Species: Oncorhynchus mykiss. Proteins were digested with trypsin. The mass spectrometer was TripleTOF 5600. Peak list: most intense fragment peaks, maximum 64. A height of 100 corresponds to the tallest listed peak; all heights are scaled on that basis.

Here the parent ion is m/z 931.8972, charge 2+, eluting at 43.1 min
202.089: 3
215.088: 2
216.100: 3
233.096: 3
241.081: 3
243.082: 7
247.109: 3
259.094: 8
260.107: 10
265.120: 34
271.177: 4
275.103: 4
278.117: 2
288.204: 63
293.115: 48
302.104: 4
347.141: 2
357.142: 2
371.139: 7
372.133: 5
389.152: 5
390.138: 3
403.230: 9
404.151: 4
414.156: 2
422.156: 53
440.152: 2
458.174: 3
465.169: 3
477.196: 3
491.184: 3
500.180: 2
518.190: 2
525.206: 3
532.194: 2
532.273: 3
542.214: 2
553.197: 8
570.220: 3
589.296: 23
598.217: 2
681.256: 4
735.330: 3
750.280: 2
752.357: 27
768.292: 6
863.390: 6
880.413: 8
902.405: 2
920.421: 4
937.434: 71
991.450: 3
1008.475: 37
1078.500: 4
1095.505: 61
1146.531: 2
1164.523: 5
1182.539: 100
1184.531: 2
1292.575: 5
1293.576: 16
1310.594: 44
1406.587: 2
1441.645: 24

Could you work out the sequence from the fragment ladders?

The 2+ precursor ion, m/z 931.8972, has neutral mass 1861.780 Da.

y ions, from the C-terminus, starting at water plus a proton (19.018):
y2 288.204: +269.186 = possibly L/I + R (order not shown)
y3 403.230: +115.026 = D
y4 532.273: +129.043 = E
y5 589.296: +57.023 = G
y6 752.357: +163.061 = Y
y7 880.413: +128.056 = Q
y8 937.434: +57.021 = G
y9 1008.475: +71.041 = A
y10 1095.505: +87.030 = S
y11 1182.539: +87.034 = S
y12 1310.594: +128.055 = Q
y13 1441.645: +131.051 = M
Last y ion to whole peptide (MH+): 421.14 = an unresolved gap

Take a proton (1.007) as the start and read the b series from the N-terminus:
b2 293.115: +292.108 = possibly E + Y (order not shown)
b3 422.156: +129.041 = E
b4 553.197: +131.041 = M
b5 681.256: +128.059 = Q
b6 768.292: +87.036 = S

So far the sequence reads {292.108}EMQSSAGQYGED{269.186}, with masses in place of the unread parts.

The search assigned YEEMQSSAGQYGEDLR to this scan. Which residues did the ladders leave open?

292.108: YE, 292.106 by calculation
269.186: LR, 269.185 by calculation
Whole peptide: calculated 1861.779 Da, measured 1861.780.

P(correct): 99%
Fragment ions:
288.204	y2
403.230	y3
532.273	y4
589.296	y5
752.357	y6
880.413	y7
937.434	y8
1008.475	y9
1095.505	y10
1182.539	y11
1310.594	y12
1441.645	y13
293.115	b2
422.156	b3
553.197	b4
681.256	b5
768.292	b6
271.177	y2-NH3
735.330	y6-NH3
863.390	y7-NH3
920.421	y8-NH3
991.450	y9-NH3
1164.523	y11-H2O
1292.575	y12-H2O
1293.576	y12-NH3
275.103	b2-H2O
404.151	b3-H2O
750.280	b6-H2O
265.120	a2
216.100	int(QS)
241.081	int(EE-H2O)
259.094	int(EE)
260.107	int(MQ)
347.141	int(MQS)
371.139	int(EMQ-H2O)
389.152	int(EMQ)
518.190	int(EEMQ)